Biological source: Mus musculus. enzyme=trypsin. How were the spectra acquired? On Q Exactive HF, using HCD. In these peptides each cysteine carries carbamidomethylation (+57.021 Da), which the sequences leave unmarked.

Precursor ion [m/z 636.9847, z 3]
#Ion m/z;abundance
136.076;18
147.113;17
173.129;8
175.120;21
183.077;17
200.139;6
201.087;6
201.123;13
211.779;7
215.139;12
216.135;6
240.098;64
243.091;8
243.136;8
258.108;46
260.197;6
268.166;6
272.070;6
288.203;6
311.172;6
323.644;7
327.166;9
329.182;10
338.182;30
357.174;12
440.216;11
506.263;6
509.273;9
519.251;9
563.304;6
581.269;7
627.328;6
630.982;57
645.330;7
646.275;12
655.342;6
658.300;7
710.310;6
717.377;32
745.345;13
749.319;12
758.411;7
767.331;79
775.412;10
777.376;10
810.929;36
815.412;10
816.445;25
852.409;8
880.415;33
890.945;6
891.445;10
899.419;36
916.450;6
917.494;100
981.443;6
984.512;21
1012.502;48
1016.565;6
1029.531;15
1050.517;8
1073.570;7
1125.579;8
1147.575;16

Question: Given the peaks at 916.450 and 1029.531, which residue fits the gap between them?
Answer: A residue mass of 113.084, that of leucine or isoleucine (L/I), matches the observed gap of 113.081.

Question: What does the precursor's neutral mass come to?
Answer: (m/z − 1.00728) × 3 = 1907.932 Da.

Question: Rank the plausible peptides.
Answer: QCAFRVPGLIEGNEYR
Certainty: high, 99%

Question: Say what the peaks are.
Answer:
767.331,y_6
630.982,p-H2O 3+
1012.502,b_9-NH3
899.419,b_8-NH3
810.929,y_14 2+
880.415,y_7
338.182,y_2
175.120,y_1
136.076,imm(Y)
1147.575,y_10
1029.531,b_9
745.345,b_6-NH3
646.275,b_5-NH3
215.139,int IE-CO
749.319,y_6-H2O
777.376,b_14-H2O 2+
775.412,y_13 2+
891.445,y_15 2+ isotope
1050.517,y_9
1125.579,b_10-NH3
243.136,int IE
323.644,b_5-NH3 2+
581.269,y_4
563.304,b_10-NH3 2+
890.945,y_15 2+
627.328,b_11-H2O 2+
506.263,b_9-H2O 2+
272.070,b_2-NH3
268.166,int PGL
916.450,b_8

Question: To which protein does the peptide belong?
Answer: Titin (Ttn, A2ASS6), residues 19650 to 19665.